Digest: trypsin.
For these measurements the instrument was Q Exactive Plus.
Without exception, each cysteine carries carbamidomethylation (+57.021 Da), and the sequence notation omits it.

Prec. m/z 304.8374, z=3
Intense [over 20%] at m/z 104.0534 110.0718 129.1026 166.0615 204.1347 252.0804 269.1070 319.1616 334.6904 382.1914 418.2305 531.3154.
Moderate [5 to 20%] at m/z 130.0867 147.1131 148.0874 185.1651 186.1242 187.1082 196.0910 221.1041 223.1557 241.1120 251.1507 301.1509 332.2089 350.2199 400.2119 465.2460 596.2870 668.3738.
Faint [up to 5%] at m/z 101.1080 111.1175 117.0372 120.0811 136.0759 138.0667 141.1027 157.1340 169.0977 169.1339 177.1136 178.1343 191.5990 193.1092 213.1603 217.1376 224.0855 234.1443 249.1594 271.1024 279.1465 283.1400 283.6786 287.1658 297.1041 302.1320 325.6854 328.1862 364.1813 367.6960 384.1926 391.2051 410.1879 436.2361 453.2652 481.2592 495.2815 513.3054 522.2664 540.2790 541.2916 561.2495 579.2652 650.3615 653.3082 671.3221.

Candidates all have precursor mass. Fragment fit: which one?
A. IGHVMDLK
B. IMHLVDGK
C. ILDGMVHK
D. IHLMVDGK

Option B: IMHLVDGK. Matches (b and y ions) = 3 for A, 10 for B, 2 for C and 7 for D.

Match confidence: 0.99
Assignments: y2+ at 204.1347; internal MH at 269.1070; y1-H2O+ at 129.1026; y5+ at 531.3154; imm. H at 110.0718; b3+ at 382.1914; y6++ at 334.6904; y3+ at 319.1616; y4+ at 418.2305; imm. M at 104.0534; internal MH-CO at 241.1120; y1+ at 147.1131; internal HL at 251.1507; y7++ at 400.2119; internal HLVD at 465.2460; y1-NH3+ at 130.0867; y6+ at 668.3738; y2-H2O+ at 186.1242; internal HL-CO at 223.1557; y2-NH3+ at 187.1082; internal LV-CO at 185.1651; y3-H2O+ at 301.1509; internal HLV at 350.2199; b3-H2O+ at 364.1813; internal MHLV at 481.2592; internal LV at 213.1603; y6-H2O++ at 325.6854; y5-H2O+ at 513.3054; imm. K at 101.1080; a2+ at 217.1376; internal LVD at 328.1862; y6-H2O+ at 650.3615; b3++ at 191.5990; y7-H2O++ at 391.2051; y3-NH3+ at 302.1320